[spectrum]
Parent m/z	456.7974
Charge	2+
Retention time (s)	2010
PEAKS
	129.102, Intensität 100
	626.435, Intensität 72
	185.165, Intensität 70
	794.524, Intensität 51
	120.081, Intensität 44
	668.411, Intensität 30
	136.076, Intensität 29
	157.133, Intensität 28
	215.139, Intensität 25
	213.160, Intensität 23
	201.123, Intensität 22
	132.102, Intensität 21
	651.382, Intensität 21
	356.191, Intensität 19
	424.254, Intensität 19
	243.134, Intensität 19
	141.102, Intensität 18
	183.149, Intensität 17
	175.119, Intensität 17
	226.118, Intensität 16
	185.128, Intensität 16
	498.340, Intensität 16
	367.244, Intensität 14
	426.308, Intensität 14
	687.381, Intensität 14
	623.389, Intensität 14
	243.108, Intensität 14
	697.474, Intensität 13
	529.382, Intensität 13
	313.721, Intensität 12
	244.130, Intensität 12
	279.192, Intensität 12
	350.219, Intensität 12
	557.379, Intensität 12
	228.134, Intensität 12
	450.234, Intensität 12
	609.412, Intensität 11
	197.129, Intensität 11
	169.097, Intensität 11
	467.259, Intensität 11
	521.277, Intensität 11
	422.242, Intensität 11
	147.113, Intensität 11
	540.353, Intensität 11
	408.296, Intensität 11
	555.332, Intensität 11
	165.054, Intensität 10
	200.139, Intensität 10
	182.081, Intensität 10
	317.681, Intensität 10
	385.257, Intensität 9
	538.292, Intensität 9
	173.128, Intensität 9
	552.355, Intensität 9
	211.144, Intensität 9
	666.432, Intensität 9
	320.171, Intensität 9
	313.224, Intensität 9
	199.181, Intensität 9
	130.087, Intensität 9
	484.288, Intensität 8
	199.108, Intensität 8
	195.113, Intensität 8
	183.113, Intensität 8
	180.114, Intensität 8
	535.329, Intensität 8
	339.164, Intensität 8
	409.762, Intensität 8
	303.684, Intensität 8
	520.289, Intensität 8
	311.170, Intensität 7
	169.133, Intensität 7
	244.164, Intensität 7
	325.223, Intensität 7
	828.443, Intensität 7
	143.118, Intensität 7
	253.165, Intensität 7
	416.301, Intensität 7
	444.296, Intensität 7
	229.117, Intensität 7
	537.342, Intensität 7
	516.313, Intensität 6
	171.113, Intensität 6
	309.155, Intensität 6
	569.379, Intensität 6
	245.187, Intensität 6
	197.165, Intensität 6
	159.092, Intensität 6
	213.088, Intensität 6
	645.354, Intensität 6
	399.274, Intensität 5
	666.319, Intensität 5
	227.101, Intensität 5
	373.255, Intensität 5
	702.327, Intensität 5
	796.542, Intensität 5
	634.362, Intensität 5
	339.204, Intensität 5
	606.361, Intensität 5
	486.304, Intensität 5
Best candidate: LAKLNQIL [likely]; LAKLNQLL [unlikely]
Leucine and isoleucine cannot be told apart here.
Precursor neutral mass: 911.580 Da
Fragment annotation for the first candidate: 132.102: y1 | 157.133: a2 | 185.128: b2 | 245.187: y2 | 313.224: b3 | 408.296: b4-H2O | 426.308: b4 | 540.353: b5 | 651.382: b6-NH3 | 668.411: b6

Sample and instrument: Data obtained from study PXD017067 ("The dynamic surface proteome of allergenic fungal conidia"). The sample: organism: Alternaria alternata; material: resting conidia. The digestion used trypsin. Instrument | Q Exactive.